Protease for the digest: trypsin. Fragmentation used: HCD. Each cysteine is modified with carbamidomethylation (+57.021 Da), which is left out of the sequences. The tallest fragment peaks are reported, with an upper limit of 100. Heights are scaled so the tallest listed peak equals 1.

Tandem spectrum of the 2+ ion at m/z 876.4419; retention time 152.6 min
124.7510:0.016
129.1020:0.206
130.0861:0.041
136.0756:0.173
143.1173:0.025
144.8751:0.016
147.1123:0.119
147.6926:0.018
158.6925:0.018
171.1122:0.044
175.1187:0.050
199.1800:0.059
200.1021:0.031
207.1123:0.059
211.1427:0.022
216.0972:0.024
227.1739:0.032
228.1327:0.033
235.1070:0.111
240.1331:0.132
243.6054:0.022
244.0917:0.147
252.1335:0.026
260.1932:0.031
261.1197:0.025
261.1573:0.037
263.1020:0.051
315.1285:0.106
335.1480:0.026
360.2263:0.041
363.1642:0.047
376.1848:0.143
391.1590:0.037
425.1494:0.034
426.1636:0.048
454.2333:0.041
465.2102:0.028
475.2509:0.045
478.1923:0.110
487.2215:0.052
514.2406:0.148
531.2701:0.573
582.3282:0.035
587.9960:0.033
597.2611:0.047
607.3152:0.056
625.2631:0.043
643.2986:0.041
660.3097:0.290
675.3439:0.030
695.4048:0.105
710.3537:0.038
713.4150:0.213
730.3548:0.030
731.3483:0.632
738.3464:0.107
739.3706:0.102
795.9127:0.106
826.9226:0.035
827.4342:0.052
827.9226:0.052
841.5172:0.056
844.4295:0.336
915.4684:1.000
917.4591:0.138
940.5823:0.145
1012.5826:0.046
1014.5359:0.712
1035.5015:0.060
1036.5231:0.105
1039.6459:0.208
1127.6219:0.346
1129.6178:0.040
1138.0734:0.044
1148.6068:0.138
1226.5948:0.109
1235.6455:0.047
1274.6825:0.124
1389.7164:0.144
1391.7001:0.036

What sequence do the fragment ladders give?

Neutral precursor mass: 1750.869 Da, from m/z 876.4419 at charge 2+.

The y ladder begins at 19.018 (water plus a proton) and is read from the C-terminus:
y1 175.1187: +156.1009 = R
y2 335.1480: +160.0293 = C(+57.02)
y4 531.2701: +196.1221 = possibly P + V (order not shown)
y5 660.3097: +129.0396 = E
y6 731.3483: +71.0386 = A
y7 844.4295: +113.0812 = L/I
y8 915.4684: +71.0389 = A
y9 1014.5359: +99.0675 = V
y10 1127.6219: +113.0860 = L/I
y11 1274.6825: +147.0606 = F
y12 1389.7164: +115.0339 = D
Difference between MH+ and the last y ion: 362.16 = residues left unassigned

b ladder (N-terminus first), start = proton (1.007):
b2 235.1070: +234.0997 = possibly A + Y, or F + S, or H + P (order not shown)
b3 363.1642: +128.0572 = Q
b4 478.1923: +115.0281 = D
b5 625.2631: +147.0708 = F
b6 738.3464: +113.0833 = L/I

So far the sequence reads (234.0997 Da)QDFLVALAE(196.1221 Da)CR, with masses in place of the unread parts. Read L as L or I.

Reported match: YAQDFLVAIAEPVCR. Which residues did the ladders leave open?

Gap 234.0997 -> YA (234.100)
Gap 196.1221 -> PV (196.121)
Whole peptide: calculated 1750.871 Da, measured 1750.869.

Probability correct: 0.99
Identified fragments:
y1: 175.12
y2: 335.15
y4: 531.27
y5: 660.31
y6: 731.35
y7: 844.43
y8: 915.47
y9: 1014.54
y10: 1127.62
y11: 1274.68
y12: 1389.72
b2: 235.11
b3: 363.16
b4: 478.19
b5: 625.26
b6: 738.35
y4-NH3: 514.24
a2: 207.11
a5: 597.26
a6: 710.35
int VA-CO: 143.12
int VA: 171.11
int AQ: 200.10
int QD-CO: 216.10
int QD: 244.09
int FL: 261.16
int DF: 263.10
int AQD: 315.13
int FLV: 360.23
int DFL: 376.18
int QDF: 391.16
int DFLV: 475.25
imm. Y: 136.08